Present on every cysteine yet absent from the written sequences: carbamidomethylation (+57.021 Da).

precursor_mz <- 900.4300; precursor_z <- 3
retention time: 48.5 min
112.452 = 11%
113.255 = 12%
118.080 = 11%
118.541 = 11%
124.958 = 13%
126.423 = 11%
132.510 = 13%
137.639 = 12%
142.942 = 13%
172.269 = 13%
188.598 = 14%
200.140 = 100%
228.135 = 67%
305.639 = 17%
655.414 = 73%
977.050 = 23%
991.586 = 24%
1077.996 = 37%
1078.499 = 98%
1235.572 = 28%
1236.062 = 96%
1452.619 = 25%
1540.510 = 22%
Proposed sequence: KVWMTNQCGAAQSFYRDCLLHL via the M+1 peak (60%)
Neutral mass: 2698.268 Da (M+1 peak)
Ion assignments:
112.452 = 11% <?>
113.255 = 12% <?>
118.080 = 11% <?>
118.541 = 11% <?>
124.958 = 13% <?>
126.423 = 11% <?>
132.510 = 13% <?>
137.639 = 12% <?>
142.942 = 13% <?>
172.269 = 13% <?>
188.598 = 14% <?>
200.140 = 100% <?>
228.135 = 67% <?>
305.639 = 17% <?>
655.414 = 73% <?>
977.050 = 23% <?>
991.586 = 24% <?>
1077.996 = 37% <?>
1078.499 = 98% <?>
1235.572 = 28% <?>
1236.062 = 96% <y20²⁺>
1452.619 = 25% <?>
1540.510 = 22% <?>

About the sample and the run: Organism of origin: Homo sapiens. Fragmentation mode: HCD.